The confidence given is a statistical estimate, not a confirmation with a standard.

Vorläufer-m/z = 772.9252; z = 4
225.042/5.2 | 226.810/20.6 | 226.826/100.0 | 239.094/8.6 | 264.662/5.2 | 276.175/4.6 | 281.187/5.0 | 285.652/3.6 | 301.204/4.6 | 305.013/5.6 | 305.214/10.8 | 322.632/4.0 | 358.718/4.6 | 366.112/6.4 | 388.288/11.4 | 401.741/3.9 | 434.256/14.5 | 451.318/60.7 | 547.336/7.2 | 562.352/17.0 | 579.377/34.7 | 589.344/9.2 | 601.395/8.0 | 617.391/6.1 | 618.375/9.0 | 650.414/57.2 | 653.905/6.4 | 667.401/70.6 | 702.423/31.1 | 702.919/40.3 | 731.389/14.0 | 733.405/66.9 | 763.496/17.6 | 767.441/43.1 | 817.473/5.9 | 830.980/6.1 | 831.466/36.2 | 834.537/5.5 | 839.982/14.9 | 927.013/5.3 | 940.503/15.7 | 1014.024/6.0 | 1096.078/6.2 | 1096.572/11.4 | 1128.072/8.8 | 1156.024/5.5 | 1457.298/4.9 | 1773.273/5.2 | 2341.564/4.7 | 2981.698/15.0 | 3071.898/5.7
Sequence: (tmtpro)-EIADPAK(tmtpro)AEQW(diox)M(ox)LDALAQK(tmtpro) (confidence 65%) / (tmtpro)-EIADPAK(tmtpro)AEQW(diox)M(ox)IDALAQK(tmtpro) (confidence 25%)
The sequence fits with Ile and with Leu.
Measured neutral mass: 3087.672 Da
Assigned peaks under the best match: 305.214 whole tag | 366.112 int(W(diox)M(ox)) | 434.256 b1 | 451.318 y1 | 547.336 b2 | 562.352 y2-NH3 | 579.377 y2 | 601.395 int(PAK(tmtpro)) | 618.375 b3 | 650.414 y3 | 667.401 b7++ | 702.919 b8++ | 733.405 b4 | 763.496 y4 | 767.441 b9++ | 831.466 b10++ | 834.537 y5 | 940.503 b11++ | 1014.024 b12++ | 1128.072 b14++

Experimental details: Digestion: trypsin. The mass spectrometer used for acquisition was Orbitrap Fusion Lumos.